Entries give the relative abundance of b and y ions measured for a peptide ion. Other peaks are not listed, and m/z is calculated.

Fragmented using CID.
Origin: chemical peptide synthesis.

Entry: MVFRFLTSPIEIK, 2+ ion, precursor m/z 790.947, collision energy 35
231.116 14 b2
260.197 173 y2
378.185 11 b3
389.239 82 y3
397.723 8 b6²⁺
448.247 5 b7²⁺
450.774 11 y8²⁺
491.763 21 b8²⁺
502.324 28 y4
524.308 19 y9²⁺
534.286 103 b4
540.289 126 b9²⁺
596.831 48 b10²⁺
599.376 272 y5
602.358 45 y10²⁺
661.352 153 b11²⁺
675.893 84 y11²⁺
681.354 80 b5
686.408 191 y6
717.894 49 b12²⁺
725.427 85 y12²⁺
794.438 76 b6
895.486 269 b7
900.540 43 y8
982.518 496 b8
1047.609 133 y9
1079.571 29 b9
1192.655 337 b10
1203.710 11 y10
1321.697 999 b11
1350.778 29 y11
1434.781 281 b12
1449.846 3 y12

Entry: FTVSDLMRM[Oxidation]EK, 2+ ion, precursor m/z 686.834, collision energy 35
249.123 190 b2
276.155 68 y2
348.192 28 b3
355.670 56 y5²⁺
412.212 119 y6²⁺
423.191 143 y3
435.224 95 b4
469.725 80 y7²⁺
513.241 460 y8²⁺
549.260 99 b9²⁺
550.251 292 b5
562.776 999 y9²⁺
579.292 323 y4
613.299 555 y10²⁺
613.781 555 b10²⁺
663.335 254 b6
710.332 246 y5
794.375 46 b7
823.416 858 y6
938.443 306 y7
950.476 322 b8
1025.475 601 y8
1097.512 160 b9
1124.544 304 y9
1225.592 57 y10
1226.554 493 b10

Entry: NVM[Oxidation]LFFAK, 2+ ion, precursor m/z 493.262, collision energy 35
147.113 15 y1
214.119 180 b2
218.150 27 y2
361.154 122 b3
365.218 136 y3
386.707 14 y6²⁺
436.241 195 y7²⁺
474.238 76 b4
512.287 125 y4
621.307 80 b5
625.371 204 y5
768.375 37 b6
772.406 999 y6
839.412 86 b7
871.475 6 y7

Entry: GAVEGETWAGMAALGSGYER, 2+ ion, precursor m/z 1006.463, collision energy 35
304.162 9 y2
357.177 16 b4
414.198 15 b5
467.225 40 y3
524.246 189 y4
543.241 47 b6
556.264 14 y11²⁺
591.782 33 y12²⁺
611.278 221 y5
644.289 68 b7
668.300 999 y6
684.822 29 y13²⁺
781.384 484 y7
828.378 106 y16²⁺
830.368 133 b8
852.421 545 y8
892.899 193 y17²⁺
901.405 272 b9
923.458 476 y9
942.433 235 y18²⁺
958.427 98 b10
977.952 105 y19²⁺
1054.499 203 y10
1089.467 174 b11
1111.520 880 y11
1160.504 262 b12
1182.557 561 y12
1231.541 278 b13
1344.625 391 b14
1368.636 253 y13
1401.647 136 b15
1469.684 169 y14
1488.679 68 b16
1545.700 29 b17
1655.748 61 y16
1708.764 26 b18
1784.791 15 y17
1837.806 41 b19

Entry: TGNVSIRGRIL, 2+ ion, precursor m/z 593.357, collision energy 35
245.186 68 y2
273.119 279 b3
307.708 28 y5²⁺
364.250 44 y6²⁺
364.706 44 b7²⁺
372.188 119 b4
393.217 21 b8²⁺
401.287 70 y3
407.767 62 y7²⁺
457.301 197 y8²⁺
458.309 545 y4
459.220 130 b5
471.267 999 b9²⁺
514.322 239 y9²⁺
527.809 232 b10²⁺
542.833 116 y10²⁺
572.304 660 b6
614.410 34 y5
727.494 27 y6
728.405 213 b7
785.426 39 b8
814.526 66 y7
913.594 10 y8
941.528 6 b9
1027.637 3 y9
1054.612 2 b10
1084.659 1 y10

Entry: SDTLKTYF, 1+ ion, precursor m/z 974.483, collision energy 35
304.114 80 b3
329.150 5 y2
417.198 239 b4
430.197 10 y3
545.293 243 b5
558.292 194 y4
646.341 773 b6
671.376 67 y5
772.424 329 y6
809.404 999 b7
887.451 6 y7

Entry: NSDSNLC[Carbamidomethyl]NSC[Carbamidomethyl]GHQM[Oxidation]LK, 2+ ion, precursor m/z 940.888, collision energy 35
317.109 15 b3
404.141 35 b4
407.232 108 y3
518.184 75 b5
535.291 54 y4
631.268 181 b6
672.350 81 y5
673.746 59 b12²⁺
682.299 28 y11²⁺
729.371 235 y6
739.321 120 y12²⁺
782.837 999 y13²⁺
791.299 73 b7
811.293 70 b14²⁺
840.350 394 y14²⁺
883.866 165 y15²⁺
889.402 211 y7
905.342 240 b8
976.434 291 y8
992.374 50 b9
1090.477 504 y9
1152.404 34 b10
1209.426 19 b11
1250.507 538 y10
1346.485 292 b12
1363.592 126 y11
1474.543 139 b13
1477.635 48 y12
1621.579 32 b14
1679.693 10 y14
1734.663 21 b15

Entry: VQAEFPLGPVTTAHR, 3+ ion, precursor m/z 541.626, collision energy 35
175.119 32 y1
192.111 3 y3²⁺
228.134 486 b2
242.635 4 y4²⁺
293.159 22 y5²⁺
299.171 123 b3
312.178 47 y2
342.693 11 y6²⁺
383.215 56 y3
391.219 178 y7²⁺
419.730 191 y8²⁺
428.214 90 b4
476.272 65 y9²⁺
484.263 93 y4
524.799 834 y10²⁺
575.282 83 b5
585.310 144 y5
598.333 999 y11²⁺
672.335 28 b6
684.379 35 y6
724.880 33 b14²⁺
781.432 103 y7
785.419 56 b7
838.453 109 y8
842.441 63 b8
939.493 2 b9
951.537 44 y9
1038.562 8 b10
1048.590 31 y10
1139.609 1 b11
1195.658 3 y11
1311.694 1 b13
1395.738 1 y13